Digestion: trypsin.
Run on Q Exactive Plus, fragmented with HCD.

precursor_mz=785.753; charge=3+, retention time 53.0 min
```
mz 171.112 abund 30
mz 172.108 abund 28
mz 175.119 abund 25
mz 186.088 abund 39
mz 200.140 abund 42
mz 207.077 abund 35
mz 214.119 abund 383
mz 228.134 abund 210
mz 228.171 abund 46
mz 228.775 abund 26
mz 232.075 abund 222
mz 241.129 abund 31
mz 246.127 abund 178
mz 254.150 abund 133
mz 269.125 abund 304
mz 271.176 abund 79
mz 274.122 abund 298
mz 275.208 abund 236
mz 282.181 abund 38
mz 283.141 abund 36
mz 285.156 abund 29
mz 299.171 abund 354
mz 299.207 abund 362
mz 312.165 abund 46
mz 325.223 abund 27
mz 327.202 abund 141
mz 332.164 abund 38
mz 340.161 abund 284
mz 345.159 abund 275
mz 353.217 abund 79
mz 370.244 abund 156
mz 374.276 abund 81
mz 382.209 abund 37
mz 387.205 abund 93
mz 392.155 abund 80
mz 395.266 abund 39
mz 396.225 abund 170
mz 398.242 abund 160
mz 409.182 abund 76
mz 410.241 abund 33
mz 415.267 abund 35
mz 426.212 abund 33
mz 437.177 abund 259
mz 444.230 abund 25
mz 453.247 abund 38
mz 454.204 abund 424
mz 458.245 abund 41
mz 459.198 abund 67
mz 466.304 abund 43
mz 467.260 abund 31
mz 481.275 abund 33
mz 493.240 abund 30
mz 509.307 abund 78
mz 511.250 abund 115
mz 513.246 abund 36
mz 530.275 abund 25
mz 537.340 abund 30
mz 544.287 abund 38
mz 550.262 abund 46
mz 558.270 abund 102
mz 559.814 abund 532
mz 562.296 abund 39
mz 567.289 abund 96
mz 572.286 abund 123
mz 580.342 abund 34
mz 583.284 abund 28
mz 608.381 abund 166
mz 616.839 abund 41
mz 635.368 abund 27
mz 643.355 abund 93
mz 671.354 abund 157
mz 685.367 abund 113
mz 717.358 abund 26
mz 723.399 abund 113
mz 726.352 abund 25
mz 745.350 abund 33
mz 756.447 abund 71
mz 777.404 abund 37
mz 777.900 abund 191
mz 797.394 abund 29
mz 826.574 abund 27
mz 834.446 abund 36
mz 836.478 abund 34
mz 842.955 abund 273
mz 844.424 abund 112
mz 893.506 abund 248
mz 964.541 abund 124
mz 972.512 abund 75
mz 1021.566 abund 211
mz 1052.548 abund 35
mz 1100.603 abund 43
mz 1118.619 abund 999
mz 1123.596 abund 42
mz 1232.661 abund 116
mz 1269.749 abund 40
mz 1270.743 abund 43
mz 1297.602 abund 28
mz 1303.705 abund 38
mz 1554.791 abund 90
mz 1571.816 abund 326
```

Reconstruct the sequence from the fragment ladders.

The precursor has m/z 785.753 and charge 3+, which gives a neutral mass of 2354.237 Da.

We read the y series from the C-terminus, starting from water plus a proton (19.018):
y2 275.208: +256.190 = a mass that would fit K + K
y3 374.276: +99.068 = V
y4 537.340: +163.064 = Y
y5 608.381: +71.041 = A
y6 723.399: +115.018 = D
y8 893.506: +170.107 = a gap that could be A + V, or G + L/I
y9 964.541: +71.035 = A
y10 1021.566: +57.025 = G
y11 1118.619: +97.053 = P
y12 1232.661: +114.042 = N
y13 1303.705: +71.044 = A
y ion 1571.816: +268.111 = a gap that could be H + M
Interval from the last y ion to the full peptide (MH+): 783.43 = a gap, left open

b ions, from the N-terminus, starting at a proton (1.007):
b ion 214.119: +213.112 = a gap that could be G + R, or N + V
b ion 327.202: +113.083 = L/I
b ion 398.242: +71.040 = A
b ion 558.270: +160.028 = C(+57.02)
b ion 671.354: +113.084 = L/I
b ion 1052.548: +381.194 = a gap, left open
b ion 1123.596: +71.048 = A

Joining the ladders at b 671.354 and y 1571.816: 113.08 = L/I

Reading, N- to C-terminus: <gap 213.112>LAC[Carbamidomethyl]LL<gap 268.111>ANPGA<gap 170.107>DAYV<gap 256.190> (unresolved stretches are given as masses). Any L could be I.

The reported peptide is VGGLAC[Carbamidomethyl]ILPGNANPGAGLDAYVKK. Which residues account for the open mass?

213.112 = VGG (calculated 213.111)
268.111 = PGN (calculated 268.117)
170.107 = GL (calculated 170.106)
256.190 = KK (calculated 256.190)
The peptide's calculated mass is 2354.242 Da.

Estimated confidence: 99%
Ion assignments:
y2+	275.208
y3+	374.276
y4+	537.340
y5+	608.381
y6+	723.399
y8+	893.506
y9+	964.541
y10+	1021.566
y11+	1118.619
y11++	559.814
y12+	1232.661
y12++	616.839
y13+	1303.705
y16+	1571.816
y17++	842.955
b3+	214.119
b4+	327.202
b5+	398.242
b6+	558.270
b7+	671.354
b11+	1052.548
b12+	1123.596
y11-H2O+	1100.603
y16-NH3+	1554.791
y16-H2O++	777.404
y16-NH3++	777.900
y17-NH3++	834.446
a4+	299.207
a5+	370.244
a6+	530.275
a7+	643.355
internal GL	171.112
internal NA	186.088
internal GGL	228.134
internal VK	228.171
internal AC[Carbamidomethyl]	232.075
internal C[Carbamidomethyl]I-CO	246.127
internal PGN	269.125
internal C[Carbamidomethyl]I	274.122
internal ANP	283.141
internal GGLA	299.171
internal PGNA	340.161
internal LAC[Carbamidomethyl]	345.159
internal LPGN	382.209
internal C[Carbamidomethyl]IL	387.205
internal PGAGL	396.225
internal PGNAN	454.204
internal LAC[Carbamidomethyl]I	458.245
internal PGAGLD	511.250